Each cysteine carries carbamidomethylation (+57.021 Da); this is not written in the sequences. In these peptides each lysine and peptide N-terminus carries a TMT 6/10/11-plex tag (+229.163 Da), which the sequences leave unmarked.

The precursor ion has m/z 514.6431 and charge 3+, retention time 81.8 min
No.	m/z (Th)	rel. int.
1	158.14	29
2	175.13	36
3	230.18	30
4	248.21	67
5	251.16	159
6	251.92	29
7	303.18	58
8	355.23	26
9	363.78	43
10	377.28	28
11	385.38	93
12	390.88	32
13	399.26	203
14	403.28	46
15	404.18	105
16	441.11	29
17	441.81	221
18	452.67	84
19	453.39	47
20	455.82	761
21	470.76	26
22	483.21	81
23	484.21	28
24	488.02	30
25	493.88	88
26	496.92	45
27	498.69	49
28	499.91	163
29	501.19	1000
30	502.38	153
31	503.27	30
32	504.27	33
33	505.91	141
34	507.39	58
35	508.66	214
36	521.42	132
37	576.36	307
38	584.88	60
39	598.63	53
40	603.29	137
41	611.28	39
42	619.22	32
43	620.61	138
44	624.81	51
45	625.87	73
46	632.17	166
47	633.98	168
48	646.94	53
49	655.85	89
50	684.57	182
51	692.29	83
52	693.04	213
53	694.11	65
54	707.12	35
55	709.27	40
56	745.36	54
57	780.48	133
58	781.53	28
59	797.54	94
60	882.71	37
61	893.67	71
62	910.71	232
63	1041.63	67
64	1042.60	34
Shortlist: {"RLLGGALMPTAGR": "99%"}
Modifications: only the fixed ones
Molecular formula: C64[13C]4H121N20[15N]O17S
Theoretical neutral mass: 1540.9075 Da
Error: +0.0 ppm
Matched intensity: 58%
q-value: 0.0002
Source protein: protein disulfide-isomerase (PAPYR_5846, A0ABQ8UI21)
What each peak is: 175.13 = y1, 303.18 = y3, 404.18 = y4, 501.19 = y5, 251.16 = y5^2+, 632.17 = y6, 745.36 = y7, 797.54 = b6, 399.26 = b6^2+, 910.71 = b7, 455.82 = b7^2+, 1041.63 = b8, 521.42 = b8^2+, 620.61 = b10^2+, 655.85 = b11^2+, 684.57 = b12^2+, 158.14 = y1-NH3, 483.21 = y5-H2O, 780.48 = b6-NH3, 508.66 = prec-H2O^3+, 502.38 = y5 13C, 781.53 = b6-NH3 13C, 1042.60 = b8 13C

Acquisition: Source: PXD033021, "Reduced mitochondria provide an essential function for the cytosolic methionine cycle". The sample was taken from Paratrimastix pyriformis. Conditions of this sample: material: cells; tmt channels: differential centrifugation subcellular fractions (LOPIT). Digested with trypsin. Instrument: Orbitrap Fusion, CID. Fragment m/z values are accurate only to about 0.5.